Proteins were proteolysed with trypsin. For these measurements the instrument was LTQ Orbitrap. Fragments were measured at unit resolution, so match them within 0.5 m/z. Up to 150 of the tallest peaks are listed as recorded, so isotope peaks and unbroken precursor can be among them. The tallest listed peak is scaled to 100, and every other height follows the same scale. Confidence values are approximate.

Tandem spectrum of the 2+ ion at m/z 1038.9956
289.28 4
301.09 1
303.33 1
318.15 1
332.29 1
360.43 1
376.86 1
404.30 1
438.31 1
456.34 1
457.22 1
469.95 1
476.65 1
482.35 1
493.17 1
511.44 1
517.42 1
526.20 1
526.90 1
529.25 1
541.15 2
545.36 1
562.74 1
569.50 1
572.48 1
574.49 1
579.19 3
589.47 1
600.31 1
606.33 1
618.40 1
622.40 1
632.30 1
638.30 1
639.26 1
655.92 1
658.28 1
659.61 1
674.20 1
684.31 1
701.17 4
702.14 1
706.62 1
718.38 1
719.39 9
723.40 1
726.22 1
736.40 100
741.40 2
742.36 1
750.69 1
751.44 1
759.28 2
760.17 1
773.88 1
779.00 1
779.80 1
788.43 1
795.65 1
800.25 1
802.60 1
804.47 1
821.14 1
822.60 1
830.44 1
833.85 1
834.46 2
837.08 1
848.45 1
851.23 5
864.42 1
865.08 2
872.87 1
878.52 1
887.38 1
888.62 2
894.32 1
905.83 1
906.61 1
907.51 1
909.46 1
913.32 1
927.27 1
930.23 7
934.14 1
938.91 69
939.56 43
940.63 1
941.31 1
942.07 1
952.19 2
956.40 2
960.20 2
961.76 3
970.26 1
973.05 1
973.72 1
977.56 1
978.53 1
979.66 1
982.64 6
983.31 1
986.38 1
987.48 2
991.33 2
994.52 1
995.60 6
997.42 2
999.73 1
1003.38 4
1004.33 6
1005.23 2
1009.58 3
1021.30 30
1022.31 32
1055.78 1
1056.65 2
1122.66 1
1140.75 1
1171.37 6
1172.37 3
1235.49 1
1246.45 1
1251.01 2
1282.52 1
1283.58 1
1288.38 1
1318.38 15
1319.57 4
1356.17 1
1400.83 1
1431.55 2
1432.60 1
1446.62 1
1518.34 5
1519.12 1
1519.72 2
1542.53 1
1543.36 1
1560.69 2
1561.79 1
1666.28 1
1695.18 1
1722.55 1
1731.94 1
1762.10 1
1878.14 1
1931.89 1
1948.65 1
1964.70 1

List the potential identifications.
LSPGGFSLFDTC(cam)YDLSGLK
Probability: 0.99

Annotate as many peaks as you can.
938.91 → y17++
1021.30 → b10+
1318.38 → y11+
1004.33 → b10-NH3+
1171.37 → y10+
1319.57 → y11+ isotope
1003.38 → b10-H2O+
1172.37 → y10+ isotope
759.28 → b8+
541.15 → b6-H2O+
1005.23 → b10-NH3+ isotope
741.40 → b8-H2O+
760.17 → b8+ isotope
742.36 → b8-H2O+ isotope

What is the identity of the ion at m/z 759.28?
m/z 759.28 is due to b8+, that is, the first 8 residues (LSPGGFSL), charge 1+.

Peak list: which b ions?
b8 and b10.

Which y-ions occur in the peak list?
y10, y11 and y17.

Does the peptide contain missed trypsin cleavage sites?
Zero missed sites.